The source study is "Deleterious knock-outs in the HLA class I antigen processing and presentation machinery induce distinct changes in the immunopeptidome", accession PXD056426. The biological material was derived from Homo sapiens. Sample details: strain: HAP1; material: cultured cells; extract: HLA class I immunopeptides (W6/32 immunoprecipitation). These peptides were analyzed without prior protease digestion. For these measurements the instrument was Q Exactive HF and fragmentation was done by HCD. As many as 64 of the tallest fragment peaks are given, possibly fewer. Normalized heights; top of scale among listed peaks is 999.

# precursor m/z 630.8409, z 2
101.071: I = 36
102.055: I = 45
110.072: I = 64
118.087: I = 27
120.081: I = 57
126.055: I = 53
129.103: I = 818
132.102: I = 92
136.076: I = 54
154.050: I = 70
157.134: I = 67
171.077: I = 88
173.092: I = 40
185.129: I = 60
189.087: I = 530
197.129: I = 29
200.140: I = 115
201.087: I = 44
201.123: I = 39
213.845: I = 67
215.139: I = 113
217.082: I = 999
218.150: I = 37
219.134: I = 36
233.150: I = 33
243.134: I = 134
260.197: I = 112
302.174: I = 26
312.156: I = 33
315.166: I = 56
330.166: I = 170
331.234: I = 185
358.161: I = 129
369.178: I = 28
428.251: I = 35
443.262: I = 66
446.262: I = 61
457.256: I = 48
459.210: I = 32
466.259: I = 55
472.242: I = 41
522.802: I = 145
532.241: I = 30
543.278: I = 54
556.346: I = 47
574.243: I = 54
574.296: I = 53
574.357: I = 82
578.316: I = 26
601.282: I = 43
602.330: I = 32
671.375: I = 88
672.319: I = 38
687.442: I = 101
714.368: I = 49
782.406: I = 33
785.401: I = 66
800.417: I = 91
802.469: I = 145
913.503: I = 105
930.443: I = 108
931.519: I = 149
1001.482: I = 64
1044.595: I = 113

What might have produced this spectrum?
- SELEDLKDAKL (confidence 0.99)

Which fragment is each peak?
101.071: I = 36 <unassigned>
102.055: I = 45 <Imm-E>
110.072: I = 64 <unassigned>
118.087: I = 27 <unassigned>
120.081: I = 57 <unassigned>
126.055: I = 53 <unassigned>
129.103: I = 818 <unassigned>
132.102: I = 92 <y1>
136.076: I = 54 <unassigned>
154.050: I = 70 <unassigned>
157.134: I = 67 <unassigned>
171.077: I = 88 <unassigned>
173.092: I = 40 <unassigned>
185.129: I = 60 <unassigned>
189.087: I = 530 <a2>
197.129: I = 29 <unassigned>
200.140: I = 115 <internal AK>
201.087: I = 44 <unassigned>
201.123: I = 39 <unassigned>
213.845: I = 67 <unassigned>
215.139: I = 113 <internal EL-CO>
217.082: I = 999 <b2>
218.150: I = 37 <unassigned>
219.134: I = 36 <unassigned>
233.150: I = 33 <unassigned>
243.134: I = 134 <internal EL>
260.197: I = 112 <y2>
302.174: I = 26 <a3>
312.156: I = 33 <b3-H2O>
315.166: I = 56 <internal KDA>
330.166: I = 170 <b3>
331.234: I = 185 <y3>
358.161: I = 129 <internal LED>
369.178: I = 28 <unassigned>
428.251: I = 35 <y4-H2O>
443.262: I = 66 <internal KDAK>
446.262: I = 61 <y4>
457.256: I = 48 <y8-H2O^2+>
459.210: I = 32 <b4>
466.259: I = 55 <y8^2+>
472.242: I = 41 <internal DLKD>
522.802: I = 145 <y9^2+>
532.241: I = 30 <unassigned>
543.278: I = 54 <unassigned>
556.346: I = 47 <y5-H2O>
574.243: I = 54 <unassigned>
574.296: I = 53 <unassigned>
574.357: I = 82 <y5>
578.316: I = 26 <y10-H2O^2+>
601.282: I = 43 <unassigned>
602.330: I = 32 <unassigned>
671.375: I = 88 <unassigned>
672.319: I = 38 <unassigned>
687.442: I = 101 <y6>
714.368: I = 49 <unassigned>
782.406: I = 33 <unassigned>
785.401: I = 66 <unassigned>
800.417: I = 91 <unassigned>
802.469: I = 145 <y7>
913.503: I = 105 <y8-H2O>
930.443: I = 108 <b8>
931.519: I = 149 <y8>
1001.482: I = 64 <b9>
1044.595: I = 113 <y9>

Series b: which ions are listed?
b2, b3, b4, b8 and b9.

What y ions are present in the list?
y1, y2, y3, y4, y5, y6, y7, y8 and y9.

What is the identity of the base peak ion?
That's b2 at m/z 217.082, in other words the first 2 residues (SE), charge 1+.

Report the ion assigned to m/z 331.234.
The signal at m/z 331.234 corresponds to y3, namely the last 3 residues (AKL), charge 1+.